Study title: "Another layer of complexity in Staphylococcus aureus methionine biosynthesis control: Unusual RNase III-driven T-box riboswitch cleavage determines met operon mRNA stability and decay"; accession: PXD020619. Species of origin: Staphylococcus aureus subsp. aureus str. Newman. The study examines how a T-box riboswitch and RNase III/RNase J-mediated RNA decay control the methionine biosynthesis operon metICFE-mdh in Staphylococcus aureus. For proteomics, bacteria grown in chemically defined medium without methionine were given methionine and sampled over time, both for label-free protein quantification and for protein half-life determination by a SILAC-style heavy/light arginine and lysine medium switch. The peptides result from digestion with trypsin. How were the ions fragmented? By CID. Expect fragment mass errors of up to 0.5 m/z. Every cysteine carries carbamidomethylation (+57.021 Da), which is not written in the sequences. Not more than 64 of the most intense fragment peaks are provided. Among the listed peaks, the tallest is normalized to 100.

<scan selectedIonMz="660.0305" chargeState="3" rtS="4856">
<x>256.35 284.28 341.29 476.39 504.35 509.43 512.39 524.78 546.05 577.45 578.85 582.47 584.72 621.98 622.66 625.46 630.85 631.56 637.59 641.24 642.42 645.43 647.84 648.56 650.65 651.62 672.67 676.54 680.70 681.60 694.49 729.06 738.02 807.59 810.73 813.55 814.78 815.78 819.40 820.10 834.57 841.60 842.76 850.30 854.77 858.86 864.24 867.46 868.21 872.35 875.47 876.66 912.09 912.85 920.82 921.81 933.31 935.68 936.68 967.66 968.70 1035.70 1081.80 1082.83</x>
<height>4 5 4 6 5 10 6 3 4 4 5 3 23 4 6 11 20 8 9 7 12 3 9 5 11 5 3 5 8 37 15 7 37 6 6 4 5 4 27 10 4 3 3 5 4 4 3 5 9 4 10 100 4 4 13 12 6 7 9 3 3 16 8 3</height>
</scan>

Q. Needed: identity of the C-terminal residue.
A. Lysine [K].

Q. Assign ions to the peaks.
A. {"y5": 577.45, "y6": 676.54, "y7": 813.55, "y10(2+)": 582.47, "y11(2+)": 630.85, "y12(2+)": 681.60, "y13(2+)": 738.02, "y14(2+)": 819.40, "y15(2+)": 876.66, "y15(3+)": 584.72, "b3": 341.29, "b4": 504.35}

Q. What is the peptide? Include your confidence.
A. LLNYITPDK[+8.0142]VHVMYAGK[+8.0142]
ID confidence: secure, 99%

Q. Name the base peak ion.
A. That peak, m/z 876.66, is y15(2+): the last 15 residues (NYITPDKVHVMYAGK), charge 2+.

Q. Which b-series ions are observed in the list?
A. b3 and b4.

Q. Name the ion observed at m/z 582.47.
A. Peak m/z 582.47 -> y10(2+): the last 10 residues (DKVHVMYAGK), charge 2+.

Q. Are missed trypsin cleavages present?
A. The peptide contains none.